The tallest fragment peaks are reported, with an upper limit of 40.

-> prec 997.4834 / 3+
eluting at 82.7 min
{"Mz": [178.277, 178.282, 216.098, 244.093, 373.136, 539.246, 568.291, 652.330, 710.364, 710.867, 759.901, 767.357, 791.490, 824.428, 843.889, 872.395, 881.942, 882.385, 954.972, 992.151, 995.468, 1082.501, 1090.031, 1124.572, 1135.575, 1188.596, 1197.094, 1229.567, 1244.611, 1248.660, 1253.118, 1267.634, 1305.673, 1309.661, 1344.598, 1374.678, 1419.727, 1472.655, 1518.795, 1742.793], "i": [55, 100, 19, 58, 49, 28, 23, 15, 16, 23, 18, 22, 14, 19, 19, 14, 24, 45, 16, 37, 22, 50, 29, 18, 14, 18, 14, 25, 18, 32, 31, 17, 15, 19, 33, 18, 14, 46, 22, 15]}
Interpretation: NEEINTIIHAIGGGVGADFSIDDINYDK
ID confidence: firm
Mods: none | Formula: C130H200N34O47 | Cleavages seen: 16 of 27 | Measured neutral mass: 2989.428 Da | Residues the ladder does not order: N1-E2, N5-A10, G16-A17, N25-K28
Annotation: y4 539.25, y5 652.33, y6 767.36, y7 882.39, y8 995.47, y9 1082.50, y10 1229.57, y11 1344.60, y13 1472.66, y17 1742.79, y24^2 1253.12, y25^2 1309.66, b2 244.09, b3 373.14, b10 1135.58, b10^2 568.29, b11 1248.66, b12 1305.67, b14 1419.73, b14^2 710.36, b15 1518.80, b15^2 759.90, b19^2 954.97, y24-17^2 1244.61, a2 216.10, b14^2+i 710.87

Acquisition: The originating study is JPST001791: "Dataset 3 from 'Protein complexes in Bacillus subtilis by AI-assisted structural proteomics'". The origin of the sample is Bacillus subtilis subsp. subtilis str. 168. Sample conditions: strain: 168; material: cells, soluble proteome; treatment: in-cell crosslinking with DSSO; extract: crosslinked peptides enriched by cation exchange and size exclusion chromatography. Proteins were proteolysed with trypsin. These spectra were measured on Orbitrap Fusion Lumos.